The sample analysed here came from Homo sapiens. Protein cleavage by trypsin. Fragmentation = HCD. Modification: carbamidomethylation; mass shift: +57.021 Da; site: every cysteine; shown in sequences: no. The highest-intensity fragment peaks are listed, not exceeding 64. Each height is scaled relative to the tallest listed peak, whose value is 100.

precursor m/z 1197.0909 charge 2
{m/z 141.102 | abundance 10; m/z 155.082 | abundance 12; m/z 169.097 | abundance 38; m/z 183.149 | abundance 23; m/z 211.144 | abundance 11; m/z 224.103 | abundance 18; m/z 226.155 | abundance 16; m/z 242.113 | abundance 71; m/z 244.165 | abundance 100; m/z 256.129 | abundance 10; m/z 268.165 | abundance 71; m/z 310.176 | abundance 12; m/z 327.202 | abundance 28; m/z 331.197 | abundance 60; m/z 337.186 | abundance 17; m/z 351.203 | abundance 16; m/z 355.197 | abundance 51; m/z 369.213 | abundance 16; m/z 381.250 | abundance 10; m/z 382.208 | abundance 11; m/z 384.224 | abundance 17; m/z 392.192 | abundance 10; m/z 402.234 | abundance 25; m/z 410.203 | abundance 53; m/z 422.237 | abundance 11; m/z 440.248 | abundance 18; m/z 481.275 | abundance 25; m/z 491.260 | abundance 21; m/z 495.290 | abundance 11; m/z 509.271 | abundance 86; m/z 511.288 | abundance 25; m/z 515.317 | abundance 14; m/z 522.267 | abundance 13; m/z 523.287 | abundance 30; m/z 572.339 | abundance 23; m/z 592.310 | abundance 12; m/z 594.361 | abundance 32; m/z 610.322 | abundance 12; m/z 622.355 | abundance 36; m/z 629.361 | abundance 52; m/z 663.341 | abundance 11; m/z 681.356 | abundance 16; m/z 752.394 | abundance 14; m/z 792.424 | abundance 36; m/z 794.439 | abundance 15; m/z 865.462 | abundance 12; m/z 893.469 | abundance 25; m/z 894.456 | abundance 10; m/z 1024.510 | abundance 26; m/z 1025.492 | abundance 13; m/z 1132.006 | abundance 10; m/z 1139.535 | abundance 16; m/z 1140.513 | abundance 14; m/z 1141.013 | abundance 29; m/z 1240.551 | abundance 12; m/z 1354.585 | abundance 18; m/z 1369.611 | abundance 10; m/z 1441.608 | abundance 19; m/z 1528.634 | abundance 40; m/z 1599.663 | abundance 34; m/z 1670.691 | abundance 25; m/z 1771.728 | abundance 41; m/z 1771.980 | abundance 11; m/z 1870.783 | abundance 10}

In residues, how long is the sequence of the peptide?
Residues: 25.

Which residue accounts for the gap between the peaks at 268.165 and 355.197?
That is a gap of 87.032, so it matches serine (S) (residue mass 87.032).

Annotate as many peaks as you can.
y2 (244.165); y3 (331.197); y4 (402.234); y5 (515.317); y6 (572.339); y7 (629.361); y8 (792.424); y9 (893.469); y10 (1024.510); y11 (1139.535); b2 (211.144); b3 (268.165); b4 (355.197); b6 (523.287); b7 (622.355); b9 (794.439); y2-18 (226.155); y4-18 (384.224); b4-18 (337.186); a2 (183.149); a4 (327.202); a6 (495.290); a7 (594.361); internal-PA-28 (141.102); internal-PG (155.082); internal-PA (169.097); internal-PGS-18 (224.103); internal-PGS (242.113); internal-SPA (256.129); internal-PAVT (369.213); internal-PGSPA (410.203); internal-PAVTA (440.248); internal-PGSPAV (509.271); internal-PAVTAA (511.288)

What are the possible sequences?
1. IPGSPAVTAASSNTDMTYGGLASPK (99%)

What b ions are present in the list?
b2, b3, b4, b6, b7 and b9.